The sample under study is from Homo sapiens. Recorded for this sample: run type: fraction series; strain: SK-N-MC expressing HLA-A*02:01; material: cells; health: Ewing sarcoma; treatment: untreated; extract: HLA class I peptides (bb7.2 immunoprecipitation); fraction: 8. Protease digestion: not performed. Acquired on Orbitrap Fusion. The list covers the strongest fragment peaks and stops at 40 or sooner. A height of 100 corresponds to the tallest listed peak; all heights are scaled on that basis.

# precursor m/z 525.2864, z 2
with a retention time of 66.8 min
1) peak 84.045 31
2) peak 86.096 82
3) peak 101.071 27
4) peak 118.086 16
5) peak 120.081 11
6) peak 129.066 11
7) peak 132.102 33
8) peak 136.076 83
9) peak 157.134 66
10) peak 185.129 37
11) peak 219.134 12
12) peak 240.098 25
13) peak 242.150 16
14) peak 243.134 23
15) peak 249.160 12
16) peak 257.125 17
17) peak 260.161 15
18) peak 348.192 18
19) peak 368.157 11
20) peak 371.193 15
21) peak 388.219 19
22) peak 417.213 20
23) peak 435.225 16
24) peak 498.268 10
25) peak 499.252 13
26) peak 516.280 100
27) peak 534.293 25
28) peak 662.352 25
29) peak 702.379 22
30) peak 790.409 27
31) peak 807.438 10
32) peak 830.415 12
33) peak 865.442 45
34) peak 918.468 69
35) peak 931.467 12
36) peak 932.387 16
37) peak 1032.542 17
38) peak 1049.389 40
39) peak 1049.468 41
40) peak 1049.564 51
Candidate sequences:
#1 ALYSVQQQL | 0.99
Error: +2.8 ppm; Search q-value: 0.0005; Protein: Cell division cycle and apoptosis regulator protein 1 (CCAR1, Q8IX12); Taxon: Homo sapiens; Stretches of unproven order: A1-L2
Annotated peaks: 84.045 -> Q-NH3 immonium | 86.096 -> L/I immonium | 101.071 -> Q immonium | 132.102 -> y1 | 136.076 -> Y immonium | 157.134 -> a2 | 185.129 -> b2 | 242.150 -> y2-H2O | 243.134 -> y2-NH3 | 257.125 -> int QQ | 260.161 -> y2 | 348.192 -> b3 | 371.193 -> y3-NH3 | 388.219 -> y3 | 417.213 -> b4-H2O | 435.225 -> b4 | 498.268 -> y4-H2O | 499.252 -> y4-NH3 | 516.280 -> y4 | 534.293 -> b5 | 662.352 -> b6 | 702.379 -> y6 | 790.409 -> b7 | 865.442 -> y7 | 918.468 -> b8 | 1049.564 -> precursor